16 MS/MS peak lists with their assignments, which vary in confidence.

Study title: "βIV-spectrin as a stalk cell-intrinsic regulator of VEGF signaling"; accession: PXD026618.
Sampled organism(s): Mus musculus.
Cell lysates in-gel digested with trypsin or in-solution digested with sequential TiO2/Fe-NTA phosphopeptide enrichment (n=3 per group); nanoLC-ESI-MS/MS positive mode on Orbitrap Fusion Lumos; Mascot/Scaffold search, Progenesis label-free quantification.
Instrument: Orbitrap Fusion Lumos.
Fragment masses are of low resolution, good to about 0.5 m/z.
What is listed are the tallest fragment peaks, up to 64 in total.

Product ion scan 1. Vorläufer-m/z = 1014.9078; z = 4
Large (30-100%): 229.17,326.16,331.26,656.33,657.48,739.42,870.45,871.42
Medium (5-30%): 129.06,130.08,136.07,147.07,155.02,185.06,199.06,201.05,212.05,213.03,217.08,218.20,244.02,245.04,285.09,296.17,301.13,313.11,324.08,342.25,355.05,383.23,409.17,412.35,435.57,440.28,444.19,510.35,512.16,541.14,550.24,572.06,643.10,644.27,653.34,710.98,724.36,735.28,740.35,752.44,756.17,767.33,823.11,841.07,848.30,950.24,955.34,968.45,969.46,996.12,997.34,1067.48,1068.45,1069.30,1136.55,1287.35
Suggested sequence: not identified

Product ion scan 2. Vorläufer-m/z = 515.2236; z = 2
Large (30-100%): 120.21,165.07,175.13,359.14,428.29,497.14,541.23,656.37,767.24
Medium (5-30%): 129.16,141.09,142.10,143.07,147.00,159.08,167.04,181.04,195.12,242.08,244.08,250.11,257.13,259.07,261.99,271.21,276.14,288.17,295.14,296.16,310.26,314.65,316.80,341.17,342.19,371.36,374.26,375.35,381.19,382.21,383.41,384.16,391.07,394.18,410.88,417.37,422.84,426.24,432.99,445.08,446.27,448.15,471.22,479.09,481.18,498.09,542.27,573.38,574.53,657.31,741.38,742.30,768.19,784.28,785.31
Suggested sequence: FQDLS[+79.9663]PSR
Confidence: 99%
Matched peaks:
175.13: y1
261.99: y2
359.14: y3
276.14: b2
391.07: b3
428.29: y4-H3PO4
541.23: y5-H3PO4
656.37: y6-H3PO4
784.28: y7-H3PO4
259.07: b2-NH3
374.26: b3-NH3
573.38: b5-H3PO4
542.27: y5-H3PO4 13C
657.31: y6-H3PO4 13C

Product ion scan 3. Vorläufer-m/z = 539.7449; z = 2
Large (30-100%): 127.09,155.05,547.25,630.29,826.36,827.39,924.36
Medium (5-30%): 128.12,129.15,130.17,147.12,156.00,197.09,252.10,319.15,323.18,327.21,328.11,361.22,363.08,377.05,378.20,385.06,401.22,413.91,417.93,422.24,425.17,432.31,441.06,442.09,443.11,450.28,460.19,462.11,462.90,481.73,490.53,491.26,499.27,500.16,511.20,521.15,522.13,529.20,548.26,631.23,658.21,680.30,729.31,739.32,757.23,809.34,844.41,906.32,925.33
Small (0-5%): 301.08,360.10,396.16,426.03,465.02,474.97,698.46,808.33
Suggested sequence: GPPVT[+79.9663]PSSEK
Confidence: 98%
Matched peaks:
147.12: y1
363.08: y3
450.28: y4
547.25: y5
924.36: y8
511.20: y9++
155.05: b2
252.10: b3
129.15: y1-H2O
529.20: y5-H2O
630.29: y6-H3PO4
729.31: y7-H3PO4
809.34: y7-H2O
826.36: y8-H3PO4
906.32: y8-H2O
127.09: a2
323.18: a4
413.91: y8-H3PO4++ or y7++
548.26: y5 13C
631.23: y6-H3PO4 13C
925.33: y8 13C

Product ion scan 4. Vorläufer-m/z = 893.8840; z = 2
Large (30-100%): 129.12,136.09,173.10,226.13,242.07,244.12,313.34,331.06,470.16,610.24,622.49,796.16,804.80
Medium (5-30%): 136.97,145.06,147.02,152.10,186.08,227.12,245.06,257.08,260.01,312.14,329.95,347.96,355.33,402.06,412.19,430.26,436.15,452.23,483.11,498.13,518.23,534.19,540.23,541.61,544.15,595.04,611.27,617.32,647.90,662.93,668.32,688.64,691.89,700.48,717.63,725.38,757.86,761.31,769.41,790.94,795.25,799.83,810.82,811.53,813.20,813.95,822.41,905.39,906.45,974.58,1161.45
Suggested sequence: TASAVAGKT[+79.9663]PDAS[+79.9663]PEPK
Confidence: 99%
Matched peaks:
147.02: y1
244.12: y2
470.16: y4
173.10: b2
260.01: b3
331.06: b4
430.26: b5
129.12: y1-H2O
226.13: y2-H2O
822.41: y8-H3PO4
242.07: b3-H2O
412.19: b5-H2O
540.23: b7-H2O
668.32: b8-H2O
769.41: b9-H3PO4
145.06: a2
402.06: a5
610.24: y6-H3PO4 or b13-H3PO4++

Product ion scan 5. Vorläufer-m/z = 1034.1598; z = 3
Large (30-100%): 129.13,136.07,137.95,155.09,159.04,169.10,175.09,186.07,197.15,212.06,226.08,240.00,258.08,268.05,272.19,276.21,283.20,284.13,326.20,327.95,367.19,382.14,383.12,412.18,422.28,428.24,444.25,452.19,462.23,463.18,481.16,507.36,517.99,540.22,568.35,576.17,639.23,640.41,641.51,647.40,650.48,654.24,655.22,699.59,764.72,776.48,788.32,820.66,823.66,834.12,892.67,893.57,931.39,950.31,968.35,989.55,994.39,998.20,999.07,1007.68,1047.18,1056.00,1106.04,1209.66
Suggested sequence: WPQGVVPQPPPST[+79.9663]PATTEITTT[+79.9663]PERPR
Confidence: 15%
Also possible: WPQGVVPQPPPSTPATTEITT[+79.9663]T[+79.9663]PERPR (10%); WPQGVVPQPPPSTPATTEIT[+79.9663]TT[+79.9663]PERPR (10%); WPQGVVPQPPPSTPATT[+79.9663]EITTT[+79.9663]PERPR (10%)
Matched peaks (first sequence):
175.09: y1
272.19: y2
428.24: y3
654.24: y5
412.18: b3
568.35: b5
989.55: b9
159.04: imm W
655.22: y5 13C

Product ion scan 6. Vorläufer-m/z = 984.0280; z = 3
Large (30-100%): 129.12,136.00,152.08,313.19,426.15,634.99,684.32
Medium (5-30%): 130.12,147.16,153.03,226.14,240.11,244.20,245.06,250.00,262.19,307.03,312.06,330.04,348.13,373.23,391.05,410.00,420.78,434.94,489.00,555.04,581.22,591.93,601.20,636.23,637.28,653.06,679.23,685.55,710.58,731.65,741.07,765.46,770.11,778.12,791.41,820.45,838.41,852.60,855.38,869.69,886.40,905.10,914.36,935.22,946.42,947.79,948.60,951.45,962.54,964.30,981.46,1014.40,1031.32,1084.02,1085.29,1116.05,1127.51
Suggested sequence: RS[+79.9663]SLPITEDEKEEES[+79.9663]S[+79.9663]EEEDEDK
Confidence: 60%
Also possible: RSS[+79.9663]LPITEDEKEEES[+79.9663]S[+79.9663]EEEDEDK (35%)
Matched peaks (first sequence):
147.16: y1
262.19: y2
391.05: y3
634.99: y5
964.30: b8
244.20: y2-H2O
373.23: y3-H2O
226.14: b2-H3PO4
307.03: b2-NH3
313.19: b3-H3PO4
426.15: b4-H3PO4
981.46: b9-H3PO4
684.32: b12-H3PO4++
129.12: a1 or y1-H2O
951.45: p-H3PO4+++

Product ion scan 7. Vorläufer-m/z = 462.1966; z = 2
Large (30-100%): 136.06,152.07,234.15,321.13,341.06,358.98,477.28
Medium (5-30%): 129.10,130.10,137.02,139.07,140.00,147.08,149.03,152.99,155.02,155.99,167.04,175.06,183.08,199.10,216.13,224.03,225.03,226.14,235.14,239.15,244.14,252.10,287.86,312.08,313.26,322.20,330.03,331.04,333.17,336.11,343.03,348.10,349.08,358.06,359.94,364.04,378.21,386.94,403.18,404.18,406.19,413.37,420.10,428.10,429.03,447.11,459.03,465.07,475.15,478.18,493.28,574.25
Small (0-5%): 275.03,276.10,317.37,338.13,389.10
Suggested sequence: [-17.0265]-QAS[+79.9663]PGSVSK
Confidence: 99%
Matched peaks:
147.08: y1
234.15: y2
333.17: y3
420.10: y4
477.28: y5
239.15: y5++
574.25: y6
287.86: y6++
183.08: b2
447.11: b4
129.10: y1-H2O
216.13: y2-H2O
403.18: y4-NH3
252.10: b3-H3PO4
349.08: b4-H3PO4
429.03: b4-H2O
406.19: b5-H3PO4
493.28: b6-H3PO4
155.02: a2
478.18: y5 13C

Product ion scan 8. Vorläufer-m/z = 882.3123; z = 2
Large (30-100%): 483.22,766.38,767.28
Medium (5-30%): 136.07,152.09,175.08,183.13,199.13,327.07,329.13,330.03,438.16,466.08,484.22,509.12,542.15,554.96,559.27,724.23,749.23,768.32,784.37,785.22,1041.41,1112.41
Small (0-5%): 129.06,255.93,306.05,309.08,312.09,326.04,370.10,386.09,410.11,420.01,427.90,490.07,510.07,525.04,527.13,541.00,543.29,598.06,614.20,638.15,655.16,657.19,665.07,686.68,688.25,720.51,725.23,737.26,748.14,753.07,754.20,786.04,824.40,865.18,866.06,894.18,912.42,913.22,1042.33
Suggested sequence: EAGS[+79.9663]EAESSS[+79.9663]ADPGPGR
Confidence: 40%
Also possible: EAGS[+79.9663]EAESS[+79.9663]SADPGPGR (30%); EAGS[+79.9663]EAES[+79.9663]SSADPGPGR (25%)
Matched peaks (first sequence):
175.08: y1
329.13: y3
386.09: y4
483.22: y5
754.20: b7
312.09: y3-NH3
912.42: y10-H3PO4
1041.41: y11-H3PO4
1112.41: y12-H3PO4
183.13: b2-H2O
327.07: b4-H3PO4
527.13: b6-H3PO4
484.22: y5 13C
1042.33: y11-H3PO4 13C

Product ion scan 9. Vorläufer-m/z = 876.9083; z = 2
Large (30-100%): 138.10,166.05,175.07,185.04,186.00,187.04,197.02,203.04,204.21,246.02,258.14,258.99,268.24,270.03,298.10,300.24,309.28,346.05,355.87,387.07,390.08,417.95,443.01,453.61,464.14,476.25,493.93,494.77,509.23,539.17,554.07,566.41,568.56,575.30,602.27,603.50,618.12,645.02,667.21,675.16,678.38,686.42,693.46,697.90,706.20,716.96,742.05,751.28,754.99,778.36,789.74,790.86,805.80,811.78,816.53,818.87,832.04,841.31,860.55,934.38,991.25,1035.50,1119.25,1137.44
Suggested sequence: not identified

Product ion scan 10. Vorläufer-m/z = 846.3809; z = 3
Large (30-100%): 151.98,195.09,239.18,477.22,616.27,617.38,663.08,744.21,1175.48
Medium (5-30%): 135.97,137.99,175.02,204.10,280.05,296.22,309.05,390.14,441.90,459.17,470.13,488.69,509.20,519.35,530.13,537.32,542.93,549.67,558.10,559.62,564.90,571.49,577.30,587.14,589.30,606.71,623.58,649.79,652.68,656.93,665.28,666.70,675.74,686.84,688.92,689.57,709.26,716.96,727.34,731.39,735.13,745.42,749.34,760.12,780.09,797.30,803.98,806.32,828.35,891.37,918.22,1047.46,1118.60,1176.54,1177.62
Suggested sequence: none found

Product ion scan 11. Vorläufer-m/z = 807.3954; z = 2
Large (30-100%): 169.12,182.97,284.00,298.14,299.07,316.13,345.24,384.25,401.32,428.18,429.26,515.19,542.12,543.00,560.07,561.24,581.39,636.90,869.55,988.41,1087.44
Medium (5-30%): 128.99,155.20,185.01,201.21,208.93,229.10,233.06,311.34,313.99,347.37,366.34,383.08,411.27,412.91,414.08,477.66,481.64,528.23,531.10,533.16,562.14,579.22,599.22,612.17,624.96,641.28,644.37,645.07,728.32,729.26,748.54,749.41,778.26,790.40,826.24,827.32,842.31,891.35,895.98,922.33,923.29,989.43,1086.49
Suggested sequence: EADLVFISVNT[+79.9663]PTK
Confidence: 80%
Also possible: EADLVFIS[+79.9663]VNTPTK (20%)
Matched peaks (first sequence):
345.24: y3
826.24: y7
1086.49: y9
201.21: b2
316.13: b3
528.23: b5
428.18: y4-H3PO4
641.28: y6-H3PO4
728.32: y7-H3PO4
988.41: y9-H3PO4
1087.44: y10-H3PO4
182.97: b2-H2O
298.14: b3-H2O
411.27: b4-H2O
989.43: y9-H3PO4 13C

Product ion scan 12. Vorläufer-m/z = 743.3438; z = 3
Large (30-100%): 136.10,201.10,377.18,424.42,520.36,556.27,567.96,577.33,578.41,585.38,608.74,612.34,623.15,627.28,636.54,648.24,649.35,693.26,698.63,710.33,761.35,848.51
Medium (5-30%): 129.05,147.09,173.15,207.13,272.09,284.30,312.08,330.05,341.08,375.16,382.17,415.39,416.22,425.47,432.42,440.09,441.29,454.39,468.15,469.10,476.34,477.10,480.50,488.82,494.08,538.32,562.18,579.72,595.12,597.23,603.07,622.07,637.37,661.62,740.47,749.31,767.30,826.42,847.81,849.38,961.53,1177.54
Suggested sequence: unidentified

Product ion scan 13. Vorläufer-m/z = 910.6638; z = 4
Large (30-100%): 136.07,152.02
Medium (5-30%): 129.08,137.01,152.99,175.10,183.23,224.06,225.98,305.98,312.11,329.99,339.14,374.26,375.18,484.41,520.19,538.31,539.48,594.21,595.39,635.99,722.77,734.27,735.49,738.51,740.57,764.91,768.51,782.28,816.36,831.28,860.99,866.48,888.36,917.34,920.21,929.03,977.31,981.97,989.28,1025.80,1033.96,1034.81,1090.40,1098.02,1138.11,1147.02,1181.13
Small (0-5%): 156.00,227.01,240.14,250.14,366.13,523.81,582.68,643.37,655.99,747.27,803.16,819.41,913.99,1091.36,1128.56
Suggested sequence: DEKPIQAEAQAS[+79.9663]PGAPINQSGHQDTTGPGSTDAQR
Confidence: 98%
Matched peaks:
175.10: y1
152.02: y2++
374.26: y3
339.14: y6++
734.27: y7
831.28: y8
888.36: y9
989.28: y10
1090.40: y11
929.03: y18++
1033.96: y20++
1098.02: y22++
782.28: b7
1181.13: y24-H3PO4++
738.51: b15-H3PO4++
920.21: y18-H2O++ or y18-NH3++
1091.36: y11 13C

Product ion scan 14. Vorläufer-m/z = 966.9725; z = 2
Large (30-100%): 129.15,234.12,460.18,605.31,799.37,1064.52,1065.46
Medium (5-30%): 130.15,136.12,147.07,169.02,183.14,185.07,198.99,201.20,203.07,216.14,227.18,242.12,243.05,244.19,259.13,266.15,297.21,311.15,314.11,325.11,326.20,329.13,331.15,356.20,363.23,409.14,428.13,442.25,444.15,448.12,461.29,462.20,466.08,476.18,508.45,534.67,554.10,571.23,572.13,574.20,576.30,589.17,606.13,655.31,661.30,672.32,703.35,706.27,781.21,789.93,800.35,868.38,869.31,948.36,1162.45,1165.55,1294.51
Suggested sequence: LSQVNGATPVS[+79.9663]PIEPESK
Confidence: 98%
Matched peaks:
147.07: y1
234.12: y2
363.23: y3
460.18: y4
589.17: y5
799.37: y7
1065.46: y9
1162.45: y10
201.20: b2
329.13: b3
428.13: b4
129.15: y1-H2O
948.36: y8-H2O
1064.52: y10-H3PO4
1165.55: y11-H3PO4
183.14: b2-H2O
311.15: b3-H2O
571.23: a6 or y5-H2O
868.38: b9 or y8-H3PO4
461.29: y4 13C
800.35: y7 13C

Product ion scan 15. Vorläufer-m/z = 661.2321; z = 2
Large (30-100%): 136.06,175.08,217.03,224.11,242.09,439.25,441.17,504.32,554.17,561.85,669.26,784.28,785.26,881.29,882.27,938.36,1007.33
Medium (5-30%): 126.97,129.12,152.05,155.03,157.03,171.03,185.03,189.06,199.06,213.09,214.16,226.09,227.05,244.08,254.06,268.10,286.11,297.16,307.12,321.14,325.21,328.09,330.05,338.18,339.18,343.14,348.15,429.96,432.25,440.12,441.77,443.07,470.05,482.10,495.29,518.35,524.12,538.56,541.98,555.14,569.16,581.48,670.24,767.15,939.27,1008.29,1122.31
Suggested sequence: TDS[+79.9663]GPDDDTYR
Confidence: 95%
Matched peaks:
175.08: y1
338.18: y2
439.25: y3
554.17: y4
669.26: y5
784.28: y6
881.29: y7
938.36: y8
217.03: b2
157.03: y1-H2O
321.14: y2-NH3
1007.33: y9-H3PO4
504.32: y9-H3PO4++
561.85: y10-H3PO4++
199.06: b2-H2O
286.11: b3-H3PO4
343.14: b4-H3PO4
189.06: a2
441.17: b4 or y7++
136.06: imm Y
882.27: y7 13C
939.27: y8 13C
1008.29: y9-H3PO4 13C

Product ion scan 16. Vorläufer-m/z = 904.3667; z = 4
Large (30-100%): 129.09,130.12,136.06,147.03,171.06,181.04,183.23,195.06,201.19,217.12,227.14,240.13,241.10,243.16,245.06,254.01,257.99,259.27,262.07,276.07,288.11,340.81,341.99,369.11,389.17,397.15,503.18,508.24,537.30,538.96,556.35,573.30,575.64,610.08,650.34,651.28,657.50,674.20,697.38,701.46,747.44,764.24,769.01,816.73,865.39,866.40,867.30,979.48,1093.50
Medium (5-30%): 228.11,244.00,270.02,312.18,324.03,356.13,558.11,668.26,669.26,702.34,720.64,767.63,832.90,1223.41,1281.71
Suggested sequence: none found